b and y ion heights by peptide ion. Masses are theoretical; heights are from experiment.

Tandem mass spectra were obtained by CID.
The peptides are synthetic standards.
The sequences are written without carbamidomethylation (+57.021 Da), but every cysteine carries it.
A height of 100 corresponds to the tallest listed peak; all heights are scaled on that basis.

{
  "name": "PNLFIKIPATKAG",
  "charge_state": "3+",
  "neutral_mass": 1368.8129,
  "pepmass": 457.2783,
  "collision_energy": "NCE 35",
  "masses": [544.309, 272.658, 413.763, 585.340, 713.434, 579.866, 636.887, 826.519, 329.200, 523.324, 212.103, 447.256, 325.187, 612.379, 376.219, 472.255, 657.393, 449.790, 357.221, 393.248, 147.076, 275.171, 497.808, 548.332, 647.898, 785.488],
  "heights": [100, 95, 42, 26, 25, 22, 22, 22, 18, 16, 12, 10, 9, 7, 6, 6, 6, 5, 4, 4, 1, 1, 1, 1, 1, 1],
  "label": ["y6+", "y6++", "b7++", "b5+", "b6+", "y11++", "y12++", "b7+", "y7++", "y10++", "b2+", "y5+", "b3+", "b11++", "y4+", "b4+", "y7+", "y9++", "b6++", "y8++", "y2+", "y3+", "b9++", "b10++", "b12++", "y8+"]
}

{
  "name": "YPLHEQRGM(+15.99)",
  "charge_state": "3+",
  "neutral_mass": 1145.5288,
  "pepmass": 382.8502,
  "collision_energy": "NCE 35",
  "masses": [492.240, 443.714, 261.123, 387.172, 491.249, 511.266, 507.234, 636.277],
  "heights": [100, 23, 2, 2, 2, 2, 1, 1],
  "label": ["y8++", "y7++", "b2+", "y6++", "b8++", "b4+", "y4+", "y5+"]
}

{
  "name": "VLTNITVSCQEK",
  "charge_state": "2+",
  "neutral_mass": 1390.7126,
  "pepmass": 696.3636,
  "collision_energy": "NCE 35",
  "masses": [851.393, 651.277, 541.334, 750.345, 590.287, 741.451, 564.245, 1179.567, 642.382, 964.477, 1078.520, 1245.614, 646.829, 428.250, 828.483, 213.160, 276.155, 314.207, 1116.572, 404.214, 539.763, 988.513],
  "heights": [100, 85, 37, 28, 26, 23, 21, 20, 13, 13, 12, 11, 7, 6, 6, 4, 4, 4, 4, 3, 3, 2],
  "label": ["y7+", "y5+", "b5+", "y6+", "y10++", "b7+", "y4+", "y10+", "b6+", "y8+", "y9+", "b11+", "y11++", "b4+", "b8+", "b2+", "y2+", "b3+", "b10+", "y3+", "y9++", "b9+"]
}

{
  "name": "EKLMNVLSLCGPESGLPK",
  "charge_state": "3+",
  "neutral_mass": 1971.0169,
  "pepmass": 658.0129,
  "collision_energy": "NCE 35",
  "masses": [864.937, 784.420, 944.451, 727.398, 629.329, 244.166, 529.271, 472.729, 572.787, 501.303, 364.203, 594.809, 392.714, 828.465, 715.381, 808.395, 1144.567, 630.346, 915.497, 1028.581, 623.320, 414.271, 514.794, 736.368, 458.252, 1057.535, 502.269, 779.884, 1188.612, 857.947, 735.885, 913.463, 1245.633, 357.250, 616.312, 801.405, 371.229, 678.863, 358.194, 921.994, 258.145],
  "heights": [100, 92, 61, 45, 34, 32, 32, 31, 23, 20, 18, 18, 16, 16, 13, 13, 13, 12, 12, 12, 11, 10, 10, 10, 9, 9, 7, 7, 7, 6, 5, 5, 5, 4, 4, 4, 3, 3, 2, 2, 1],
  "label": ["b16++", "y8+", "y9+", "y7+", "y12++", "y2+", "y10++", "y9++", "y11++", "y5+", "y7++", "b10++", "y8++", "b7+", "b6+", "b15++", "y11+", "y6+", "b8+", "b9+", "b11++", "y4+", "b9++", "b13++", "b8++", "y10+", "b4+", "b14++", "b10+", "y16++", "y14++", "b17++", "b11+", "y3+", "b5+", "y15++", "b3+", "y13++", "b6++", "y17++", "b2+"]
}